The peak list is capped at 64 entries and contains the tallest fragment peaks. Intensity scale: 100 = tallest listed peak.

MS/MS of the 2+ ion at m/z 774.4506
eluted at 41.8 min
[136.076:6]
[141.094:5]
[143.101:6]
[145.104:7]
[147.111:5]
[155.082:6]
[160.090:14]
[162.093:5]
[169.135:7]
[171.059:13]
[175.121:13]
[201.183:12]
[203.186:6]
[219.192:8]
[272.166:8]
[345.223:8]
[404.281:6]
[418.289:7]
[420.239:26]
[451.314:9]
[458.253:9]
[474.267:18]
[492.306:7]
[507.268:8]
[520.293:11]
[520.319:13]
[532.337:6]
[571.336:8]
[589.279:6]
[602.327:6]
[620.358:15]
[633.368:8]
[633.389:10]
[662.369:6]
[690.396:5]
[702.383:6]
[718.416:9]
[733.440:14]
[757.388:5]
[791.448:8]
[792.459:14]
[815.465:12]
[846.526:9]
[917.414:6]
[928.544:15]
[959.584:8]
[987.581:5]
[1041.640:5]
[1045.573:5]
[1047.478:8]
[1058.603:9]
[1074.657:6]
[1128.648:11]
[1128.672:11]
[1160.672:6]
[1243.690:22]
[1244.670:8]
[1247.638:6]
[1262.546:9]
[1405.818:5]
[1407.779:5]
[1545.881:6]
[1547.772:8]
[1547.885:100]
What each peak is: 420.239 = b(1); 474.267 = y(4); 928.544 = y(8); 620.358 = b(3); 733.440 = b(4); 175.121 = y(1); 815.465 = y(7); 1128.672 = y(10); 846.526 = b(5); 507.268 = b(2); 345.223 = y(3); 702.383 = y(6); 1041.640 = y(9)
Suggested sequence: [iTRAQ8plex]-DSLIIIDELGR
Confidence in the match: 99%
Competing matches: nothing close
Mods: an iTRAQ 8-plex tag on the N-terminus
Chemical formula: C61[13C]7H118N17[15N]O22
Monoisotopic mass: 1546.8873 Da
Mass error: -0.4 ppm
Matched intensity: 25%
Backbone bonds with an ion: 8 of 10
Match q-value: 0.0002
From protein: DNA mismatch repair protein Msh2 (Msh2, P43247)
Taxon: Mus musculus

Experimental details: Sample organism: Mus musculus. Digestion protease: trypsin. Analysis was carried out on TripleTOF 5600.